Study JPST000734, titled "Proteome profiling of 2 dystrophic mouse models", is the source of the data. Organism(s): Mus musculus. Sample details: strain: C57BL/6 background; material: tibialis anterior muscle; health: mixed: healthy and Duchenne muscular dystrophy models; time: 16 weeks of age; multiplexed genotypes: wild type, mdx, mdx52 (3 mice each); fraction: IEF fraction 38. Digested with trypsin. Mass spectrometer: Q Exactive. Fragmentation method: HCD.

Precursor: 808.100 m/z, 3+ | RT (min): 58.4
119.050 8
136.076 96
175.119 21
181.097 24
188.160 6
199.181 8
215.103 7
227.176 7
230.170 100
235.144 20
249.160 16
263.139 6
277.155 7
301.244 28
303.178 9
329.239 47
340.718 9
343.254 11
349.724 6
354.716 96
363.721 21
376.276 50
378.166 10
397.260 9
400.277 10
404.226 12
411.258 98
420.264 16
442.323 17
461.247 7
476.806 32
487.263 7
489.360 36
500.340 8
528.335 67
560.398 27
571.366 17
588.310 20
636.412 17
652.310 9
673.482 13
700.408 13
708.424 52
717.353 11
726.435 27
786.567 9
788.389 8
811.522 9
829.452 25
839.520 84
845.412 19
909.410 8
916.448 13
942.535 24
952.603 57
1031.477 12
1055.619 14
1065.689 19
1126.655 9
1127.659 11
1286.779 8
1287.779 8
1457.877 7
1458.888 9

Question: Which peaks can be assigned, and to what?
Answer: 175.119 y1 +R | 303.178 y2 +Q | 404.226 y3 +T | 652.310 y5 +TM(ox) | 909.410 y8 +GAE | 343.254 b1 +(tmt)-I | 400.277 b2 +G | 528.335 b3 +Q | 726.435 b5 +PT | 839.520 b6 +L | 952.603 b7 +L | 1065.689 b8 +L | 487.263 y4-CH4SO | 588.310 y5-CH4SO | 717.353 y6-CH4SO | 788.389 y7-CH4SO | 845.412 y8-CH4SO | 916.448 y9-CH4SO | 1031.477 y10-CH4SO | 708.424 b5-H2O | 500.340 a3 | 811.522 a6 | 378.166 internal-YVD | 136.076 imm(Y) | 230.170 intact tag

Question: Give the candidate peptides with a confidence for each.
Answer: (tmt)-IGQPTLLLYVDAGAETM(ox)TQR (almost certain)

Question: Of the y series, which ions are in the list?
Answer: y1, y2, y3, y5 and y8.

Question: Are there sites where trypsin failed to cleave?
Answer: None.